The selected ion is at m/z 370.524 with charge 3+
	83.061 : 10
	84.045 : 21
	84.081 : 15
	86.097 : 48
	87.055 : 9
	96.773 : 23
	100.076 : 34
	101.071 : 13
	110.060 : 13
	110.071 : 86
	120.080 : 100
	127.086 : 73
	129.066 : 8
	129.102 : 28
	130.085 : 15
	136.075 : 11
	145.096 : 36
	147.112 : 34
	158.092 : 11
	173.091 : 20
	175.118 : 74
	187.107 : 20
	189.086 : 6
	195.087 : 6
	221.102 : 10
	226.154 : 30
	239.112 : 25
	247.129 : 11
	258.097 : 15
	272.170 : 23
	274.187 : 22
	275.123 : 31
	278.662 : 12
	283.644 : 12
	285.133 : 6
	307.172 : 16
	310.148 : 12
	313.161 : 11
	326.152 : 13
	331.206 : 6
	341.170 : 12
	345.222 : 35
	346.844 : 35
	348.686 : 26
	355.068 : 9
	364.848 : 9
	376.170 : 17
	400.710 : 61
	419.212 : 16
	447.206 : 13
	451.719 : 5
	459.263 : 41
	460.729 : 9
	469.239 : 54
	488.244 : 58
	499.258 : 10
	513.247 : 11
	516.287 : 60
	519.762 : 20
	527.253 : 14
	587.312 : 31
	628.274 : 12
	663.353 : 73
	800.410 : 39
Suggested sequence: ATHHFGNAVR
Match confidence: firm
Modified residues: none
Chemical formula: C48H72N18O13
Monoisotopic mass: 1108.5526 Da
Share of listed intensity explained: 59%
Cleavages seen: 9 of 9
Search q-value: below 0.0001
Order not fixed by the main ion series: none
Assignments:
120.08	imm(F)
110.07	imm(H)
175.12	y1
663.35	y6
400.71	y7^2
516.29	y5
469.24	y8^2
459.26	y4
800.41	y7
145.10	a2
346.84	y9^3
345.22	y3
275.12	HH internal
239.11	TH internal
274.19	y2
173.09	b2
519.76	y9^2
376.17	THH internal
419.21	a4
447.21	b4
326.15	b6^2
310.15	b3
247.13	HH-28 internal
158.09	y1-17
313.16	y8^3
221.10	TH-18 internal
499.26	y5-17
460.73	y8-17^2
87.06	imm(N)
364.85	parent-17^3
285.13	HF internal

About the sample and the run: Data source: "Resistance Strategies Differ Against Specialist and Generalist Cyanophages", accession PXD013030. The sample: organism: Synechococcus; treatment: cyanophage infection. Protease: trypsin. Instrument used: Q Exactive. Fragmentation used: HCD.